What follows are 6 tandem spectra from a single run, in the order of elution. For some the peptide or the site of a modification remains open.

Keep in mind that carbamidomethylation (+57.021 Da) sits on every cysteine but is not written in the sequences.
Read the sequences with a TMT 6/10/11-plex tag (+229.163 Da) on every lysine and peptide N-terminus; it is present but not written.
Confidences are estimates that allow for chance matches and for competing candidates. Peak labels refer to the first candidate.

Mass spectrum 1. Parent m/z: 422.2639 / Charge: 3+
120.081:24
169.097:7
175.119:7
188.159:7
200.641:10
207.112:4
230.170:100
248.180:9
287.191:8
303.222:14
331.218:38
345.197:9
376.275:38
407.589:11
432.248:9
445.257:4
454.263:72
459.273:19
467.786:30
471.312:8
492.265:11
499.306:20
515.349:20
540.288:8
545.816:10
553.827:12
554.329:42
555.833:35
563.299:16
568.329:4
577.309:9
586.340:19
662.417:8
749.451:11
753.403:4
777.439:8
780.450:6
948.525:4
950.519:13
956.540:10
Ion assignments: 376.275 y1 +K, 467.786 y6²⁺, 331.218 b1 +T, 499.306 b3 +PA, 586.340 b4 +S, 445.257 b6²⁺ +FR, 515.349 y2-NH3, 662.417 y3-NH3, 749.451 y4-NH3, 459.273 y6-NH3²⁺, 568.329 b4-H2O, 303.222 a1, 471.312 a3, 120.081 immonium F, 230.170 intact tag
Best candidate: TPASFRK
Posterior probability: 65%

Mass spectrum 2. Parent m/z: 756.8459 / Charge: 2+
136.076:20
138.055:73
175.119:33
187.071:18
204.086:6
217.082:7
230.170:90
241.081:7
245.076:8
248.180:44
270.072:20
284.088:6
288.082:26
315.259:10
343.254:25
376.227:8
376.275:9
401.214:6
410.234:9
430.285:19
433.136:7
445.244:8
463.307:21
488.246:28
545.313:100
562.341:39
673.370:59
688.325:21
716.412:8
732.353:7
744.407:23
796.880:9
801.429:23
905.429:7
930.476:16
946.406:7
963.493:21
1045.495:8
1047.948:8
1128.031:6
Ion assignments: -
Best candidate: no reliable match

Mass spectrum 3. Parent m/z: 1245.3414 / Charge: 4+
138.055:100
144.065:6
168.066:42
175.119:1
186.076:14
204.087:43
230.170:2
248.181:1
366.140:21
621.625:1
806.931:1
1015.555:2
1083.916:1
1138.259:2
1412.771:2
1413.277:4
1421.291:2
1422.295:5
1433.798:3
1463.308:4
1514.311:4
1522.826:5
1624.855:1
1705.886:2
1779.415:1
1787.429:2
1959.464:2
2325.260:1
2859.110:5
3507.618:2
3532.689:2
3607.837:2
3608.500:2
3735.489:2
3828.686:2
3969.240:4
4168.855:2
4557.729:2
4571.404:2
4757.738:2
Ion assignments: -
Best candidate: no peptide assigned

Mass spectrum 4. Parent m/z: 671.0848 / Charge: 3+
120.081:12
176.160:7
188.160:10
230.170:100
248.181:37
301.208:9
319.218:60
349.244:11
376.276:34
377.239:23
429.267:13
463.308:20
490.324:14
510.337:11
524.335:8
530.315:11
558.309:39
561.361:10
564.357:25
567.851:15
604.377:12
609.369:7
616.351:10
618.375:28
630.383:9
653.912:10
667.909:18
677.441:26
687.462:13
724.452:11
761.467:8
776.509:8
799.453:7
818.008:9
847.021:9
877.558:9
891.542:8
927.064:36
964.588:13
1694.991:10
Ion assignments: -
Best candidate: no peptide assigned

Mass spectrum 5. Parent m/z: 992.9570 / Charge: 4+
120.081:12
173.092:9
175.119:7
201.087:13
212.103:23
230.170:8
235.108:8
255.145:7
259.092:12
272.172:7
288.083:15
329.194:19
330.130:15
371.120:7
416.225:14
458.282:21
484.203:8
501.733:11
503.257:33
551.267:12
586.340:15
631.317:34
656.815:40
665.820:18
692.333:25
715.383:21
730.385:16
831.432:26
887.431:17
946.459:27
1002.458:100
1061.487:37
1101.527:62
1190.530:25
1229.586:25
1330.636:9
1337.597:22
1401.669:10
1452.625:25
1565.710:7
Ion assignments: -
Best candidate: no reliable match

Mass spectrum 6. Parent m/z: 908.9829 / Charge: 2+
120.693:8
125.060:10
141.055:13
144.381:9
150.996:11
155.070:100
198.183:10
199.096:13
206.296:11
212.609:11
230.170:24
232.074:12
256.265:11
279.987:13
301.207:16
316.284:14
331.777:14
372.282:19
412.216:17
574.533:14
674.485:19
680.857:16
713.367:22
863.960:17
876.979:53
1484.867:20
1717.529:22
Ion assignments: -
Best candidate: unidentified

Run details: Sampled organism(s): Homo sapiens. Conditions of this sample: material: lung tissue; clinical group: never-smoker lung adenocarcinoma without EGFR or ALK alteration; extract: tryptic peptides, high-pH reversed-phase fraction, global proteome; fraction: 19. The proteins underwent trypsin digestion. MS/MS on Q Exactive, fragmentation by HCD.